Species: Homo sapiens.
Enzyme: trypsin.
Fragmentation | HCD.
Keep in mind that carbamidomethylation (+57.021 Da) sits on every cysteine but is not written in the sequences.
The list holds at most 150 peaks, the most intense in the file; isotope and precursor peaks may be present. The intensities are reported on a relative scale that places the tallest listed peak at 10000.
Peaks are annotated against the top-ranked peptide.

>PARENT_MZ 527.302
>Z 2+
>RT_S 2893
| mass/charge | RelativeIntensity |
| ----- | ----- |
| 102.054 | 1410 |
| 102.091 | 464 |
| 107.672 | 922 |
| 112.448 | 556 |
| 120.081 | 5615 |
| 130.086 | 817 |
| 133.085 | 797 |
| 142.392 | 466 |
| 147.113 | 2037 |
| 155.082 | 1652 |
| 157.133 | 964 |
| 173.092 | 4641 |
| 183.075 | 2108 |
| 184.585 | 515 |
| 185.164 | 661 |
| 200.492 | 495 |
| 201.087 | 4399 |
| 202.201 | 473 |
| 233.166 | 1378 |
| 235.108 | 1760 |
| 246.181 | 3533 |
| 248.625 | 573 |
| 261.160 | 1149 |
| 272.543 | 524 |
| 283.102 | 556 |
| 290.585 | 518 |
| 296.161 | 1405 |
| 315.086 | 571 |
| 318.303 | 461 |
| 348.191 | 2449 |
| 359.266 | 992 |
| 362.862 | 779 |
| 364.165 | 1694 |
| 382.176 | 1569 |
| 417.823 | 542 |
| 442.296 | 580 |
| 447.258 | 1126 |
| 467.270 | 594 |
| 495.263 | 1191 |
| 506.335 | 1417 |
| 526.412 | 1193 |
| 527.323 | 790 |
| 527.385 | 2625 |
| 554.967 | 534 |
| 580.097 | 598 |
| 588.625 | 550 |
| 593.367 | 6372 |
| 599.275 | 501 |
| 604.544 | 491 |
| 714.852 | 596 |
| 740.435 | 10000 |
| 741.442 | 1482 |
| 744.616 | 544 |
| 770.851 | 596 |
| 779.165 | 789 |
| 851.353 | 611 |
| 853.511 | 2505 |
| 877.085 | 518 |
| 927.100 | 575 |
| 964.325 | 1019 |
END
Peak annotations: 147.113: y(1) | 246.181: y(2) | 359.266: y(3) | 506.335: y(4) | 593.367: y(5) | 740.435: y(6) | 853.511: y(7) | 201.087: b(2) | 130.086: y(1)-NH3 | 183.075: b(2)-H2O | 296.161: b(3)-H2O | 102.054: a(1) | 173.092: a(2) | 233.166: internal IF-CO | 235.108: internal FS | 261.160: internal IF | 348.191: internal IFS | 364.165: internal FSF-H2O | 382.176: internal FSF | 447.258: internal SFIV | 495.263: internal IFSF | 120.081: immonium F | 741.442: y(6) 13C
Best candidate: EAIFSFIVK
Assignment confidence: 99%
Elemental formula: C52H80N10O13; Monoisotopic mass: 1052.5906 Da; Protein match: Cadherin-23 (CDH23, Q9H251); Organism: Homo sapiens; Residues the ladder does not order: E1-A2